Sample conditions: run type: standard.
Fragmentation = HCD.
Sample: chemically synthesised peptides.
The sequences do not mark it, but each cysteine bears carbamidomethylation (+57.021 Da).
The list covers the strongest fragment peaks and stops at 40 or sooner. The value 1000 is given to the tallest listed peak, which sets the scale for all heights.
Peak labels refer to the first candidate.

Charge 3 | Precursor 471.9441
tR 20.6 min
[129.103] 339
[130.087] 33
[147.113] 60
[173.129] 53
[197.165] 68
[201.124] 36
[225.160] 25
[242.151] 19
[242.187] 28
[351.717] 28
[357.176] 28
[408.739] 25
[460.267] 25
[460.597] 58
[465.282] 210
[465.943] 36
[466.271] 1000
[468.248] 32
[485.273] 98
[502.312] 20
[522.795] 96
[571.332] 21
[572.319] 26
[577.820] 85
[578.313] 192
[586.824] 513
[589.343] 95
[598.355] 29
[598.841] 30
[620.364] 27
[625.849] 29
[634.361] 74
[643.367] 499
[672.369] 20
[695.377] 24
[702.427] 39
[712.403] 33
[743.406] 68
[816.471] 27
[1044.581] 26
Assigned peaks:
147.113,y1 +K
502.312,y4 +RQA
589.343,y5 +S
702.427,y6 +L
351.717,y6++
816.471,y7 +N
408.739,y7++
465.282,y8++ +L
1044.581,y9 +D
522.795,y9++
586.824,y10++ +Q
643.367,y11++ +I
242.187,b2 +KI
485.273,b4 +QD
598.355,b5 +L
712.403,b6 +N
598.841,b10++
634.361,b11++ +A
129.103,y1-H2O
130.087,y1-NH3
201.124,y2-NH3
571.332,y5-H2O
572.319,y5-NH3
577.820,y10-H2O++
578.313,y10-NH3++
225.160,b2-NH3
468.248,b4-NH3
695.377,b6-NH3
625.849,b11-NH3++
465.943,precursor-H2O+++
466.271,precursor-NH3+++
242.151,internal IQ
357.176,internal IQD
Candidate: KIQDLNLSRQAK
Posterior probability: 0.99
Modifications: none | Matched intensity: 92% | Bond coverage: 10 of 11 | Precursor neutral mass: 1412.810 Da | Residues the ladder does not order: R9-Q10